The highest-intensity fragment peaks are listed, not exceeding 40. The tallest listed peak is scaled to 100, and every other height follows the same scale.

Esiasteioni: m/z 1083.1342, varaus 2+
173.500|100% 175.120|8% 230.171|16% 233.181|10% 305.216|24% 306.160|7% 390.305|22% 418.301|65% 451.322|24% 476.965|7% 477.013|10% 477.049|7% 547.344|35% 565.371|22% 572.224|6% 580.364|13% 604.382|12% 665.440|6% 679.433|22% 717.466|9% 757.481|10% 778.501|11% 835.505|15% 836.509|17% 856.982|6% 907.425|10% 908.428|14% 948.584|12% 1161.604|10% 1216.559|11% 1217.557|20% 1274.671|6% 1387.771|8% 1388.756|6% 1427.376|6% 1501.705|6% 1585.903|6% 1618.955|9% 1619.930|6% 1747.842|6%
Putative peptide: (tmtpro)-LEPISSDDLLVVEK(tmtpro)
Assignment confidence: very high, 99%
Elemental formula: C85[13C]14H167N17[15N]4O31 | Calculated mass: 2164.2488 Da | Error: +2.3 ppm | Backbone bonds with an ion: 8 of 13 | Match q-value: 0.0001 | Protein: Myoferlin (Myof, Q69ZN7) | Observed mass: 2164.254 Da | Stretches of unproven order: P3-I4, S5-D8
Peak annotations:
ion	m/z
y1	451.322
y2	580.364
y3	679.433
y4	778.501
b1	418.301
b2	547.344
b4	757.481
b8	1161.604
b10	1387.771
b12	1585.903
a1	390.305
whole tag	305.216
Probably co-isolated: (tmtpro)-LFVGNLPPDITEEEMR [z=2] - y1 175.120, y2 306.160, b2 565.371, b5 835.505, y7 907.425, b6 948.584, y10 1216.559

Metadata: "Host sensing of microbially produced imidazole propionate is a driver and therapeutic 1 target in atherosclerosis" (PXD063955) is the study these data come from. Species sampled: Mus musculus. Protease used: trypsin. The spectra come from Orbitrap Fusion, and fragmentation was by HCD.